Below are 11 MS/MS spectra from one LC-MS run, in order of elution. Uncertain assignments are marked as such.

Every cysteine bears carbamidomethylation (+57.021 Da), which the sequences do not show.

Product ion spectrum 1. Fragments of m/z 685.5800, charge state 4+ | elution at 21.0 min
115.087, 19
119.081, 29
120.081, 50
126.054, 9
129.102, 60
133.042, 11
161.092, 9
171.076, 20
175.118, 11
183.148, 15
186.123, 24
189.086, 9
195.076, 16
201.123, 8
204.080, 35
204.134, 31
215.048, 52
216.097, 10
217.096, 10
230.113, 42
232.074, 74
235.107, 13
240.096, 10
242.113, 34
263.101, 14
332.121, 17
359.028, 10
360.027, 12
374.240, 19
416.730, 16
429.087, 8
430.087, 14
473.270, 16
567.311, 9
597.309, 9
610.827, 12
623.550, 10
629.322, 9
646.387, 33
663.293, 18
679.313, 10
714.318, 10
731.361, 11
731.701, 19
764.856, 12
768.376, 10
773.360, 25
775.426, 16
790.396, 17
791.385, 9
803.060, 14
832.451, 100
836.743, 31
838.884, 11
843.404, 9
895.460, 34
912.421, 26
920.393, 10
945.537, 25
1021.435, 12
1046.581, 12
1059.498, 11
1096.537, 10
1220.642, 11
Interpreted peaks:
y2	204.134
y4	374.240
y7	646.387
y8	775.426
y9	832.451
y9^2	416.730
y10	945.537
y10^2	473.270
y11	1046.581
y12^2	567.311
y13	1220.642
y13^2	610.827
y16^2	790.396
y18^2	895.460
y18^3	597.309
y22^2	1096.537
y22^3	731.361
y24^3	803.060
y25^3	836.743
b2	232.074
y1-H2O	129.102
y2-H2O	186.123
a2	204.080
internal TS-CO	161.092
internal TS-H2O	171.076
internal TS	189.086
internal SQ	216.097
C(cam) immonium	133.042
y22^3 isotope	731.701
Interpretation: ACTSQGCGKPITEESSTLGEGSKGIGK [0.99]
Modified residues: only the fixed ones; Matched intensity: 55%; Organism: Homo sapiens; Precursor neutral mass: 2738.291 Da

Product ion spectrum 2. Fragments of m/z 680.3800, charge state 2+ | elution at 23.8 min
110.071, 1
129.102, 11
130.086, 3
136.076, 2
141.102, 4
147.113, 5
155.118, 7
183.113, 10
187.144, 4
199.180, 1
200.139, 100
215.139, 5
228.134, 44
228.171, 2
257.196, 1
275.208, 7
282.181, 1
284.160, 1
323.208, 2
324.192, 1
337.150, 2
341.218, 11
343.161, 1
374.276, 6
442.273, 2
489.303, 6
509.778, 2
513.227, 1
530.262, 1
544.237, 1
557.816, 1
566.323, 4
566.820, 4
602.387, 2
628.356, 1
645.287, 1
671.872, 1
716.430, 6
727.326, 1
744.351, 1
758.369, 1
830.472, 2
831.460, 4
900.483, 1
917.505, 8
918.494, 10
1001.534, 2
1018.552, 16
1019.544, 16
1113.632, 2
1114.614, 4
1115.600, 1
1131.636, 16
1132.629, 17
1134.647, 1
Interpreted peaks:
y1	147.113
y2	275.208
y3	374.276
y4	489.303
y5	602.387
y6	716.430
y7	831.460
y8	918.494
y9	1019.544
y10	1132.629
b2	228.134
b3	341.218
b7	758.369
y1-H2O	129.102
y1-NH3	130.086
y2-H2O	257.196
y8-H2O	900.483
y9-H2O	1001.534
y10-H2O	1114.614
y10-NH3	1115.600
b3-H2O	323.208
b3-NH3	324.192
a2	200.139
internal LT-CO	187.144
internal LT	215.139
internal VK	228.171
internal N[+0.9840]NI	343.161
Interpretation: NILTSN[+0.9840]NIDVKK [0.55] / NILTSNNIDVKK selected as M+1 [0.45]
Organism: Homo sapiens; Precursor neutral mass: 1358.745 Da

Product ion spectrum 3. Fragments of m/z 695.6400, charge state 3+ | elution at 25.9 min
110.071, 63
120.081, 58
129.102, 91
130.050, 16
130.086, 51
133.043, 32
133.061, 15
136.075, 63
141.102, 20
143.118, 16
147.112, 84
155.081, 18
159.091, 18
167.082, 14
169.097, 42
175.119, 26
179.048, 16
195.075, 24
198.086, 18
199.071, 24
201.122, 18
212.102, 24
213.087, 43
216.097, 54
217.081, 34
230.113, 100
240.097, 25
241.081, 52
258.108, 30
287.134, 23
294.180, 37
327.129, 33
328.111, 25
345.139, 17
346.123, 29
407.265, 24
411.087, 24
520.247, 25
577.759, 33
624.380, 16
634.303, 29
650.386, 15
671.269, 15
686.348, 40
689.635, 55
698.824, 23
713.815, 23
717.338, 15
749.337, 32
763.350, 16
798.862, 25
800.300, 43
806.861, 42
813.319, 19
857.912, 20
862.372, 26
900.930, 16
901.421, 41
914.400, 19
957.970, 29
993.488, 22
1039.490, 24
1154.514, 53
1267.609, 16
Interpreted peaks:
y1	147.112
y2	294.180
y3	407.265
y5	650.386
y8	1039.490
y8^2	520.247
y9	1154.514
y9^2	577.759
y10	1267.609
y10^2	634.303
y11^2	698.824
y12^2	763.350
y13^2	806.861
y15^2	914.400
b2	258.108
b3	345.139
y1-H2O	129.102
y1-NH3	130.086
y14-NH3^2	862.372
b2-H2O	240.097
b2-NH3	241.081
b3-H2O	327.129
b3-NH3	328.111
b6-H2O	671.269
b7-H2O	800.300
a2	230.113
p-H2O^3	689.635
internal SQ-H2O	198.086
internal ES-H2O	199.071
internal SQ	216.097
internal ES	217.081
internal SEE	346.123
F immonium	120.081
C(cam) immonium	133.043
Interpretation: QESQSEEIDCNDKDLFK [0.99]
Modified residues: only the fixed ones; Matched intensity: 62%; Organism: Homo sapiens; Precursor neutral mass: 2083.898 Da

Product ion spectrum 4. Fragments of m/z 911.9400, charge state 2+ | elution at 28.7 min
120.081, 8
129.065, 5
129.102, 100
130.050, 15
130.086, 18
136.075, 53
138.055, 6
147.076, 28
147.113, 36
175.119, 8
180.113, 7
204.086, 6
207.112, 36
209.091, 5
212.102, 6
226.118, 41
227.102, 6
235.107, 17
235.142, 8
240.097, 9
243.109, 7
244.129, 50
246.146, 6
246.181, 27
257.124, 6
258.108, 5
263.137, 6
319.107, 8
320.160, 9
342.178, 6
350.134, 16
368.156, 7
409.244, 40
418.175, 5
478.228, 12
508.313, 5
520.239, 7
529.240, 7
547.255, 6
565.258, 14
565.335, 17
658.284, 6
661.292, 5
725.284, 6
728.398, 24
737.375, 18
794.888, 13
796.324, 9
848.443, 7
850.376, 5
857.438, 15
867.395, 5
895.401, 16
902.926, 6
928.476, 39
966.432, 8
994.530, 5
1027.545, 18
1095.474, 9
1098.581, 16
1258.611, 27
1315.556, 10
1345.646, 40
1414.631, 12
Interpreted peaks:
y1	147.113
y2	246.181
y3	409.244
y4	508.313
y5	565.335
y6	728.398
y7	857.438
y8	928.476
y9	1027.545
y10	1098.581
y11	1258.611
y12	1345.646
y13^2	737.375
y14^2	794.888
b2	235.107
b3	350.134
b4	478.228
b5	565.258
b6	725.284
b7	796.324
b8	895.401
b9	966.432
b10	1095.474
b12	1315.556
b12^2	658.284
b13	1414.631
y1-H2O	129.102
y1-NH3	130.086
b5-H2O	547.255
a2	207.112
a8	867.395
p-H2O^2	902.926
internal VY-CO	235.142
internal DK	244.129
internal VY	263.137
internal SCA	319.107
internal YGV	320.160
internal SCAV	418.175
F immonium	120.081
Y immonium	136.075
Interpretation: SFDKSCAVAEYGVYVK [0.99]
Modified residues: only the fixed ones; Matched intensity: 79%; Precursor neutral mass: 1821.865 Da

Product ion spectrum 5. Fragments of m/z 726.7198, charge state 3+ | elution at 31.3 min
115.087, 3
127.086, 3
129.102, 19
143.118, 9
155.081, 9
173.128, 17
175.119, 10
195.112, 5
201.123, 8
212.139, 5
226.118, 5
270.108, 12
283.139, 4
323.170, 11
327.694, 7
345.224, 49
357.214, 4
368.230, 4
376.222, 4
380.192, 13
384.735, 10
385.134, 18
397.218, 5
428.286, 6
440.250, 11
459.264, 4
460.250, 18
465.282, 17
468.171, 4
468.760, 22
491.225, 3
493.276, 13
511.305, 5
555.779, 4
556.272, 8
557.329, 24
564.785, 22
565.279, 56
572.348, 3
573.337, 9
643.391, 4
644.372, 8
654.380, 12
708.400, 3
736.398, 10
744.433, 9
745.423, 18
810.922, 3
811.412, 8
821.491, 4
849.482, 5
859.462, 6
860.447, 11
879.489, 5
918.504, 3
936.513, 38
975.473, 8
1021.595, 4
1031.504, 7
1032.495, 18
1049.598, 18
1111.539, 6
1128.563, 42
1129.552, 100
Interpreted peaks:
y1	175.119
y3	345.224
y4	460.250
y5	573.337
y6	644.372
y7	745.423
y8	860.447
y9	975.473
y10	1032.495
y11	1129.552
y11^2	565.279
y16^2	811.412
b2	201.123
b4	428.286
b5	557.329
b6	654.380
b6^2	327.694
b7^2	376.222
b8	879.489
b8^2	440.250
b9	936.513
b9^2	468.760
b10	1049.598
y11-H2O	1111.539
y11-H2O^2	556.272
b9-H2O	918.504
a2	173.128
internal PG-CO	127.086
internal PG	155.081
internal PP	195.112
internal PQ	226.118
internal PGD	270.108
internal PQG	283.139
internal PPQ	323.170
internal KVE	357.214
internal PPQG	380.192
internal PGDD	385.134
internal PPQGI	493.276
Interpretation: SLKVEPPQGIPGDDTALN[+0.9840]GIR [0.99]
Modified residues: deamidation on N18; Matched intensity: 74%; Organism: Homo sapiens; Precursor neutral mass: 2177.138 Da

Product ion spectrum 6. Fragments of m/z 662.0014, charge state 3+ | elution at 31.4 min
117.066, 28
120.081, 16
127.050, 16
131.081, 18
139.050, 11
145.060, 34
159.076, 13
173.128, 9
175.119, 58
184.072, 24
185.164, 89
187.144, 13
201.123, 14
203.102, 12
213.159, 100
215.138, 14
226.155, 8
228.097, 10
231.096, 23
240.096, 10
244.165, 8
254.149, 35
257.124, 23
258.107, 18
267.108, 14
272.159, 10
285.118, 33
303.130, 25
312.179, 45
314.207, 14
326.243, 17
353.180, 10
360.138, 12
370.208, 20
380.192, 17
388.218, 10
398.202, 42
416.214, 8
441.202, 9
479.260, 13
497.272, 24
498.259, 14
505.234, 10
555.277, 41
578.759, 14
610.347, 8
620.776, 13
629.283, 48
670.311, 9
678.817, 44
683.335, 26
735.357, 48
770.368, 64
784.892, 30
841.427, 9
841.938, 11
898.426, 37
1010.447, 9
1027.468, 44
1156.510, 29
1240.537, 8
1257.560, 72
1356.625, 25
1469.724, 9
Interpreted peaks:
y1	175.119
y2	312.179
y3	498.259
y4	555.277
y5	683.335
y6	770.368
y7	898.426
y8	1027.468
y9	1156.510
y9^2	578.759
y10	1257.560
y10^2	629.283
y11	1356.625
y11^2	678.817
y12^2	735.357
y13^2	784.892
y14^2	841.427
b2	145.060
b4	303.130
b5	416.214
y7-NH3^2	441.202
y8-NH3	1010.447
y8-H2O^2	505.234
y10-NH3	1240.537
y10-NH3^2	620.776
b2-H2O	127.050
b3-H2O	184.072
b4-H2O	285.118
b5-H2O	398.202
b6-H2O	497.272
a2	117.066
a5	388.218
internal GT-CO	131.081
internal GT	159.076
internal VT-CO	173.128
internal LV-CO	185.164
internal TL-CO	187.144
internal VT	201.123
internal TE-CO	203.102
internal LV	213.159
internal TL	215.138
internal TE	231.096
internal EQ-H2O	240.096
internal GTL-H2O	254.149
internal EQ	258.107
internal GTL	272.159
internal TLV	314.207
internal LVL	326.243
internal TEE	360.138
Interpretation: GSGTLVLVTEEQSQGWHR [0.99]
Modified residues: none; Matched intensity: 88%; Organism: Homo sapiens; Precursor neutral mass: 1982.982 Da

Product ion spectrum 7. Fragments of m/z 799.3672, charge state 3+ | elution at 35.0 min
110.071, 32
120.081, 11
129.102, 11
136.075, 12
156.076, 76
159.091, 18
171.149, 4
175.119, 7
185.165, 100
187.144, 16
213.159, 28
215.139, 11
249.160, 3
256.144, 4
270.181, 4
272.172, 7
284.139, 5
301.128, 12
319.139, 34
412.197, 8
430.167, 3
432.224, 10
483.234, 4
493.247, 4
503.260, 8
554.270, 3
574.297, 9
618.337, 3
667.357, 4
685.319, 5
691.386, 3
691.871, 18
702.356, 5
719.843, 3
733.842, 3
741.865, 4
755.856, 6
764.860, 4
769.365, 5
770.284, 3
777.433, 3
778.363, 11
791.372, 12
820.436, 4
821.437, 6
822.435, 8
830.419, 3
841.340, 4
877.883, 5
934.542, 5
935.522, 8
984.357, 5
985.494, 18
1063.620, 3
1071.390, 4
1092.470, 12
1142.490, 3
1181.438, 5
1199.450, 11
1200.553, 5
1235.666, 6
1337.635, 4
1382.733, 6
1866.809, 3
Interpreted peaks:
y1	156.076
y2	319.139
y3	432.224
y4	503.260
y5	574.297
y6	702.356
y8	985.494
y8^2	493.247
y11	1337.635
y14^2	877.883
y18^2	1092.470
b2	213.159
b3	270.181
y2-H2O	301.128
a2	185.165
internal PW-CO	256.144
internal PW	284.139
internal QPW	412.197
internal PWQA	483.234
internal PWQAA	554.270
internal PWQAAL	667.357
H immonium	110.071
Y immonium	136.075
W immonium	159.091
Interpretation: IVGGWECEQHSQPWQAALYH [0.99]
Modified residues: only the fixed ones; Matched intensity: 63%; Organism: Homo sapiens; Precursor neutral mass: 2395.080 Da

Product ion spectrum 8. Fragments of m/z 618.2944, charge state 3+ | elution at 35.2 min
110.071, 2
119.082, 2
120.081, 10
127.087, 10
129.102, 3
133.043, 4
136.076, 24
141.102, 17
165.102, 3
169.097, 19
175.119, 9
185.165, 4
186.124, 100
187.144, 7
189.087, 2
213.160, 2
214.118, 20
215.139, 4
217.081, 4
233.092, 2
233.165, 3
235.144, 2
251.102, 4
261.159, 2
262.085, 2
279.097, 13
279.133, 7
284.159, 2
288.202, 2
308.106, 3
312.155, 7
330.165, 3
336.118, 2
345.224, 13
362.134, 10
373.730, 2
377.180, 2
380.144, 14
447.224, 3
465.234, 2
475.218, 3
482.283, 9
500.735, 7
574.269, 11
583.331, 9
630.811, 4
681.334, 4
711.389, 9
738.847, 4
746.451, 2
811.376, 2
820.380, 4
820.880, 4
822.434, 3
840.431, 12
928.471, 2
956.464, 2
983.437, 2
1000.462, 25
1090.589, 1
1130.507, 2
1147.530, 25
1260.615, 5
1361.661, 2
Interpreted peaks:
y1	175.119
y2	288.202
y3	345.224
y4	482.283
y5	583.331
y6	711.389
y7	840.431
y8	1000.462
y8^2	500.735
y9	1147.530
y9^2	574.269
y10	1260.615
y10^2	630.811
y11	1361.661
y11^2	681.334
y12^2	738.847
y13^2	820.380
b2	214.118
b3	377.180
y8-NH3	983.437
y9-NH3	1130.507
y13-H2O^2	811.376
a2	186.124
internal TL-CO	187.144
internal DT-CO	189.087
internal TL	215.139
internal DT	217.081
internal LF-CO	233.165
internal YD-CO	251.102
internal LF	261.159
internal YD	279.097
internal FC	308.106
internal DTL-H2O	312.155
internal DTL	330.165
internal YDT-H2O	362.134
internal YDT	380.144
H immonium	110.071
F immonium	120.081
C(cam) immonium	133.043
Y immonium	136.076
y13^2 isotope	820.880
Interpretation: NVYDTLFCEQTHGLR [0.99]
Modified residues: only the fixed ones; Matched intensity: 81%; Organism: Homo sapiens; Precursor neutral mass: 1851.861 Da

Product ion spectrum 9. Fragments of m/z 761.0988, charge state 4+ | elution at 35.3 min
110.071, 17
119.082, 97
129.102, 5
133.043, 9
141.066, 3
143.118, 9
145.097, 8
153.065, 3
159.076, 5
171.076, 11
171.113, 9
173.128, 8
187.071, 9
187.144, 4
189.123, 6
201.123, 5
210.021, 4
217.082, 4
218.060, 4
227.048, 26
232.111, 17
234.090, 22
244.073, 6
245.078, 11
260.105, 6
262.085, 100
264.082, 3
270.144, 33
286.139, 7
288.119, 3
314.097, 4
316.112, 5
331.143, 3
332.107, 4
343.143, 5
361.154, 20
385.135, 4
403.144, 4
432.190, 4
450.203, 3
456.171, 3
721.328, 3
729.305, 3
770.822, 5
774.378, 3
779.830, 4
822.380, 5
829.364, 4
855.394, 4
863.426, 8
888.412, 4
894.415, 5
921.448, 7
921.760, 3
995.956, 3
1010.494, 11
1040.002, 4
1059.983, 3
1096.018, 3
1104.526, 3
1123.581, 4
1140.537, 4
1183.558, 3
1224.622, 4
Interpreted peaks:
y2	189.123
y4	450.203
y8	863.426
y9	1010.494
y10	1123.581
y11	1224.622
y18^2	1040.002
y19^2	1104.526
y21^2	1183.558
y24^3	894.415
b2	262.085
b3	361.154
b4	432.190
y2-H2O	171.113
y19-NH3^2	1096.018
b2-H2O	244.073
b3-H2O	343.143
a2	234.090
internal VAD	286.139
internal ESA	288.119
internal DES-H2O	314.097
internal ADE	316.112
internal CVA	331.143
internal DES	332.107
internal ADES	403.144
H immonium	110.071
C(cam) immonium	133.043
Interpretation: TCVADESAENCDKSLHTLFGDKLCTVA [0.90]
Modified residues: only the fixed ones; Matched intensity: 45%; Organism: Homo sapiens; Precursor neutral mass: 3040.366 Da

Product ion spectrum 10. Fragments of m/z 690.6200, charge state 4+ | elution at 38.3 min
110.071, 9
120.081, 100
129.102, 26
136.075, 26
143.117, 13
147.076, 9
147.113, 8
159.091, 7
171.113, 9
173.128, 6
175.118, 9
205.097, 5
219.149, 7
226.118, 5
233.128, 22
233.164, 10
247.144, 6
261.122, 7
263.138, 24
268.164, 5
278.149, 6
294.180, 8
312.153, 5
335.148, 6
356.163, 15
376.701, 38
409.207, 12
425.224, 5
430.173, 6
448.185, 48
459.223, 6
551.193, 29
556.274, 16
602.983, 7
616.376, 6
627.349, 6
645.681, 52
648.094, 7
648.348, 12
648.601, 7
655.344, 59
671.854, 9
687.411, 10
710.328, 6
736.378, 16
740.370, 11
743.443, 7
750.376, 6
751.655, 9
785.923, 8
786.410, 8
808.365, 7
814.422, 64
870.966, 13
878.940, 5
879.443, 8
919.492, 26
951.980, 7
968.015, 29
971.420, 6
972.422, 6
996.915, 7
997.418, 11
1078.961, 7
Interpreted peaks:
y1	147.113
y5	616.376
y6	687.411
y12^2	671.854
y13^2	736.378
y15^2	814.422
y16^2	870.966
y17^2	919.492
y18^2	968.015
y18^3	645.681
y24^4	648.094
b2	171.113
b3	268.164
y1-H2O	129.102
a2	143.117
internal PPV	294.180
internal PVD	312.153
internal PPVD	409.207
internal PVDF	459.223
internal PPVDF	556.274
internal PPVDFV	655.344
F immonium	120.081
y24^4 isotope	648.348
y24^4 2nd isotope	648.601
Interpretation: GLPPVDFVPPIGVESREPADAAIREK [0.90]
Modified residues: none; Matched intensity: 54%; Organism: Homo sapiens; Precursor neutral mass: 2758.451 Da

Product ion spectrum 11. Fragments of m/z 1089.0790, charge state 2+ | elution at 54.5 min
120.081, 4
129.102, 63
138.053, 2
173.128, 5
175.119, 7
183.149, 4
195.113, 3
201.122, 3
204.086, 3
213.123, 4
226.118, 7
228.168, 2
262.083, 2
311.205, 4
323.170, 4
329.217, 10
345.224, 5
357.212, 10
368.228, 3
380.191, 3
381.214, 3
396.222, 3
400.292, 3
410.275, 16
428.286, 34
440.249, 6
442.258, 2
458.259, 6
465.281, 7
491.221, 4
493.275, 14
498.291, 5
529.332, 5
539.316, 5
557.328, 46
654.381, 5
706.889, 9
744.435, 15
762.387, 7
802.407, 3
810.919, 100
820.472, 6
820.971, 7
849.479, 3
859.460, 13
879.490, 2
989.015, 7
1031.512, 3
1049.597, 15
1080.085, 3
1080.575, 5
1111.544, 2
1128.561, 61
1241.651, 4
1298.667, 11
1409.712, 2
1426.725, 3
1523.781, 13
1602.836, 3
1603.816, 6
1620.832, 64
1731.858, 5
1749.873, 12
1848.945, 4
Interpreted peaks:
y1	175.119
y3	345.224
y7	744.435
y8	859.460
y10	1031.512
y11	1128.561
y12	1241.651
y13	1298.667
y14	1426.725
y15	1523.781
y15^2	762.387
y16	1620.832
y16^2	810.919
y17	1749.873
y18	1848.945
y19^2	989.015
b2	201.122
b3	329.217
b4	428.286
b5	557.328
b6	654.381
b8	879.490
b10	1049.597
y11-NH3	1111.544
y16-NH3	1603.816
y16-NH3^2	802.407
y17-H2O	1731.858
b3-H2O	311.205
b4-H2O	410.275
b5-H2O	539.316
a2	173.128
a4	400.292
a5	529.332
p-NH3^2	1080.575
internal PP	195.113
internal PQ	226.118
internal KV	228.168
internal PPQ	323.170
internal KVE	357.212
internal PPQG	380.191
internal PQGI	396.222
internal PPQGI	493.275
Interpretation: SLKVEPPQGIPGDDTALNGIR [0.99]
Modified residues: none; Matched intensity: 78%; Organism: Homo sapiens; Precursor neutral mass: 2176.143 Da

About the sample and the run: The sample was sourced from Homo sapiens. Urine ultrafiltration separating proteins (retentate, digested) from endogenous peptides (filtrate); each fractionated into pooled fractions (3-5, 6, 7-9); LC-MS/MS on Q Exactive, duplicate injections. Sample details: material: urine; clinical group: healthy; extract: protein fraction (ultrafiltration retentate, digested); fraction: fraction 6; method: LC-MS/MS, Q Exactive. The data were collected using HCD fragmentation.